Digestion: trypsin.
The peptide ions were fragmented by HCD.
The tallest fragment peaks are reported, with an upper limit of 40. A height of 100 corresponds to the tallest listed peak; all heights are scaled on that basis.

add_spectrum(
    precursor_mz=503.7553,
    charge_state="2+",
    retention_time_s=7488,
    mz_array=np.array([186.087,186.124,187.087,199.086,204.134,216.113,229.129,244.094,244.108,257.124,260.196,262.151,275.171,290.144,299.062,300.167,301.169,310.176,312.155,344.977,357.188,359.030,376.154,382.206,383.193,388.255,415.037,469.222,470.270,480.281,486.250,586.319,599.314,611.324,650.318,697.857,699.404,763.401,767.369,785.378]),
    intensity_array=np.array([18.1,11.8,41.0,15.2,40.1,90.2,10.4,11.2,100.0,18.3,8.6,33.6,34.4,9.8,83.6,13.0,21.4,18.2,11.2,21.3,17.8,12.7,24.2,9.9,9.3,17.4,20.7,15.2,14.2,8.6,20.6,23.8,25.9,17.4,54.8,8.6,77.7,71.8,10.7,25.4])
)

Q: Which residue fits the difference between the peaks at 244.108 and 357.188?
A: Subtraction gives 113.080, which matches the residue mass of leucine or isoleucine (L/I) (113.084).

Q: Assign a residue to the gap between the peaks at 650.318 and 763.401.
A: Gap: 113.083 | Match: leucine or isoleucine (L/I) | Residue mass: 113.084

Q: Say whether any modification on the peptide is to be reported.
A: Yes; oxidation on M4.

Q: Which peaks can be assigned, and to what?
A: 204.13 [y2 +GK] | 275.17 [y3 +A] | 388.26 [y4 +L] | 650.32 [y6 +M(ox)D] | 763.40 [y7 +L] | 382.21 [y7++] | 244.11 [b2 +GW] | 357.19 [b3 +L] | 186.12 [y2-H2O] | 586.32 [y6-CH4SO] | 699.40 [y7-CH4SO] | 216.11 [a2] | 376.15 [int LM(ox)D]

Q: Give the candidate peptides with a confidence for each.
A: GWLM(ox)DLAGK, almost certain, 99%

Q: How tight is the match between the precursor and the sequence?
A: The theoretical m/z is 503.7550, which gives an error of +0.7 ppm.

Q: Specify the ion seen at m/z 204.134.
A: Ion: y2. m/z: 204.134. Corresponds to the last 2 residues (GK), charge 1+.

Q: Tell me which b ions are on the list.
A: b2 and b3.